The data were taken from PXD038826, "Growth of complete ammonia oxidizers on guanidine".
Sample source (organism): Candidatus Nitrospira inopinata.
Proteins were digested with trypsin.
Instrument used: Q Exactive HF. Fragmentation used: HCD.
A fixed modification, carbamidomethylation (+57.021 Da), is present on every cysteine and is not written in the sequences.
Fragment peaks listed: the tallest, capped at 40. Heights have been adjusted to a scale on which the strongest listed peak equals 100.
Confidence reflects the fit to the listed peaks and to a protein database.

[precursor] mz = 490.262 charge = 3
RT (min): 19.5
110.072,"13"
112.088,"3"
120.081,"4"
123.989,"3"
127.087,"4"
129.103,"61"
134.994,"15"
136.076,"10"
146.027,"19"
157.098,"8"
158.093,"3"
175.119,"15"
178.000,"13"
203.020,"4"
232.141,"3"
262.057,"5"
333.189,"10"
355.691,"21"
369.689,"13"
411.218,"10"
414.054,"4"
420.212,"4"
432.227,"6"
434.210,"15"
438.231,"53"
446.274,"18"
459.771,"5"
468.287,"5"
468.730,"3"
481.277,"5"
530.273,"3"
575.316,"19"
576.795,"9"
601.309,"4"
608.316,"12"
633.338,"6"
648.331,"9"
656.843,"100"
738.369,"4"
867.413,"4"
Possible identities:
  GVPFREAHEITGR (prob. 0.99)
Molecular formula: C64H101N21O19 | Matched intensity: 65% | Bond coverage: 7 of 12 | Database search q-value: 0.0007 | Protein match: Argininosuccinate lyase (argH, A0A0S4KSE4) | Location: 391-403 | Protein's organism: Candidatus Nitrospira | Stretches of unproven order: G1-V2, F4-H8
Ions assigned:
m/z 110.07: immonium H
m/z 112.09: immonium R-NH3
m/z 120.08: immonium F
m/z 129.10: a2
m/z 157.10: b2
m/z 158.09: y1-NH3
m/z 175.12: y1
m/z 232.14: y2
m/z 333.19: y3
m/z 438.23: y11^3
m/z 446.27: y4
m/z 530.27: int. PFRE
m/z 575.32: y5
m/z 601.31: int. PFREA
m/z 608.32: y10^2
m/z 648.33: y11-NH3^2
m/z 656.84: y11^2
m/z 738.37: int. PFREAH